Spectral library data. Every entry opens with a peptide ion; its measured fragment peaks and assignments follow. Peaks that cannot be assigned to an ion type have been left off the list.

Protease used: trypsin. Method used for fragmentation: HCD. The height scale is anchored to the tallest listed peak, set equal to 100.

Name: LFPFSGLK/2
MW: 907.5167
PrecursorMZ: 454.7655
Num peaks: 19
147.1126 16 y(1)
217.1333 18 internal FP-CO
233.1648 66 a(2)
235.1087 1 internal FS
245.1284 10 internal FP
258.1439 1 internal SGL
260.1969 4 y(2)
261.1591 8 b(2)
292.1305 2 internal FSG
317.2172 11 y(3)
324.6894 32 y(6)++
332.1605 7 internal PFS
386.2421 2 y(4)-H2O
389.1808 13 internal PFSG
404.2498 34 y(4)
502.2674 10 internal PFSGL
551.3187 28 y(5)
630.3656 4 y(6)-H2O
648.3710 100 y(6)
P(correct): 99%